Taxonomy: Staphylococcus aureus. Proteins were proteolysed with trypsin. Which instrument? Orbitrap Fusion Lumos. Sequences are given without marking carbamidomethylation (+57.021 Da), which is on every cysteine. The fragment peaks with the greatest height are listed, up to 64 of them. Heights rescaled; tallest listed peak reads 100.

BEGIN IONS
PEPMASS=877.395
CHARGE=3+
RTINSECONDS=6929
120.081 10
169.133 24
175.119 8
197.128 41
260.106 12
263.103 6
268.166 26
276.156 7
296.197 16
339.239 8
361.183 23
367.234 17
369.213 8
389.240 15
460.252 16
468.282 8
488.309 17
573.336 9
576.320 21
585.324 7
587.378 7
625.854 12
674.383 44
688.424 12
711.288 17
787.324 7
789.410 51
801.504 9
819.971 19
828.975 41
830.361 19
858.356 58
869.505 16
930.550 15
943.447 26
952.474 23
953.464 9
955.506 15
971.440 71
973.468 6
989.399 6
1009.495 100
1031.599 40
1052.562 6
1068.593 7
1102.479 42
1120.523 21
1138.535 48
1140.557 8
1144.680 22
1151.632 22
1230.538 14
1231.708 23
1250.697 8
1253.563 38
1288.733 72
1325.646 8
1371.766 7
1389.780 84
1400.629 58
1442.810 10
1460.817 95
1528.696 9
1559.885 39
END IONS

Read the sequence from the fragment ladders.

The neutral mass is 2629.163 Da for the 3+ precursor at m/z 877.395.

y-ion series, C-terminus onward, starting at 19.018 (water plus a proton):
y1 175.119: +156.101 = R
y? 361.183: +186.064 = a gap that may be W, or A + D, or E + G (this step gives no order)
y? 460.252: +99.069 = V
y? 573.336: +113.084 = L/I
y? 674.383: +101.047 = T
y? 789.410: +115.027 = D
y? 952.474: +163.064 = Y
y? 1009.495: +57.021 = G
y? 1138.535: +129.040 = E
y? 1253.563: +115.028 = D
y? 1400.629: +147.066 = F
y? 1528.696: +128.067 = Q
From the final y ion to the whole peptide (MH+): 1101.47 = unidentified residues

b ladder, starting at 1.007 for a proton, read from the N-terminus:
b? 711.288: +710.281 = unidentified residues
b? 858.356: +147.068 = F
b? 971.440: +113.084 = L/I
b? 1102.479: +131.039 = M
b? 1230.538: +128.059 = Q

Partial sequence: (710.281 Da)FLMQFDEGYDTLV(186.064 Da)R. L stands for leucine or isoleucine, which have the same mass.

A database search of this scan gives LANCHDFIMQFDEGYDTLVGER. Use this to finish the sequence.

LANC[Carbamidomethyl]HD weighs 710.281, for the gap of 710.281.
GE weighs 186.064, for the gap of 186.064.
Total: 2629.158 Da calculated, 2629.163 Da from the precursor.

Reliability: confident
Annotated peaks: 120.081 imm. F, 175.119 y1, 260.106 int. MQ, 263.103 int. DF, 361.183 y3, 460.252 y4, 573.336 y5, 674.383 y6, 711.288 b6, 789.410 y7, 830.361 y14(2+), 858.356 b7, 943.447 a8, 952.474 y8, 971.440 b8, 1009.495 y9, 1102.479 b9, 1120.523 y10-H2O, 1138.535 y10, 1230.538 b10, 1253.563 y11, 1400.629 y12, 1528.696 y13